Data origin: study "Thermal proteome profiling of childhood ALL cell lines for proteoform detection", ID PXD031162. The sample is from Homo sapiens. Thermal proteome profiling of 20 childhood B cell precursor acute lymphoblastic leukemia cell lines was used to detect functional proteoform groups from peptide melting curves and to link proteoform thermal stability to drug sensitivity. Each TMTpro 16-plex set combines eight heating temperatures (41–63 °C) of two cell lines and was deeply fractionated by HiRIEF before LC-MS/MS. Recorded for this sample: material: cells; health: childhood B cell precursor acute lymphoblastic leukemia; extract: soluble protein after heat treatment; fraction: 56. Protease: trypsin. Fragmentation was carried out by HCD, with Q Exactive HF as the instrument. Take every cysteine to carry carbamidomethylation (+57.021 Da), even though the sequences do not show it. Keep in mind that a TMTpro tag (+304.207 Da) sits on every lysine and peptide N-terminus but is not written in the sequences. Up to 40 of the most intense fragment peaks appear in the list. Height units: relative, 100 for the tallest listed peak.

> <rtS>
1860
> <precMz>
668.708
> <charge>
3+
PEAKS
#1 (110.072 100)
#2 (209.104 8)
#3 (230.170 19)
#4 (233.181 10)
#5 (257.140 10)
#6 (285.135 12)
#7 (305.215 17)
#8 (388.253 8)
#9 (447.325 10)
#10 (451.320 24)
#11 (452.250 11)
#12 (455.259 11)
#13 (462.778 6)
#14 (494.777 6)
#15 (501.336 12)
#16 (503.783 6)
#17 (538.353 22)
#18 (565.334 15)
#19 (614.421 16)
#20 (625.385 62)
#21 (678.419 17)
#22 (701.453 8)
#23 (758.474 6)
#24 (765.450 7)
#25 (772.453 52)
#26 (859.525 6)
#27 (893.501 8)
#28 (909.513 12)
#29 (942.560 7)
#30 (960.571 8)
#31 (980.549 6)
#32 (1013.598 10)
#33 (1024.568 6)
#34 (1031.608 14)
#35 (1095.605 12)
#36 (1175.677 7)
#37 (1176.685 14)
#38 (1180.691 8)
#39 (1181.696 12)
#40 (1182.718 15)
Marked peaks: y1 +K at 451.320, y2 +S at 538.353, y3 +S at 625.385, y4 +F at 772.453, y5 +H at 909.513, y5 2+ at 455.259, y6 +A at 980.549, b1 +M[Oxidation] at 452.250, b2 +I at 565.334, b3 +I at 678.419, b4 +S at 765.450, b7 +GTT at 1024.568, b8 +A at 1095.605, b2-CH4SO at 501.336, b3-CH4SO at 614.421, b4-CH4SO at 701.453, b5-CH4SO at 758.474, b6-CH4SO at 859.525, b7-CH4SO at 960.571, b8-CH4SO at 1031.608, int. AH at 209.104, int. HF-CO at 257.140, int. HF at 285.135, immonium H at 110.072, cleaved tag at 305.215
Putative IDs: {"M[Oxidation]IISGTTAHFSSK": 0.99}
Molecular formula: C76[13C]14H148N18[15N]4O26S
Calculated monoisotopic mass: 2003.1007 Da
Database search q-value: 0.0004
Organism: Homo sapiens
Precursor neutral mass: 2003.102 Da
Order not shown by the fragments: G5-T7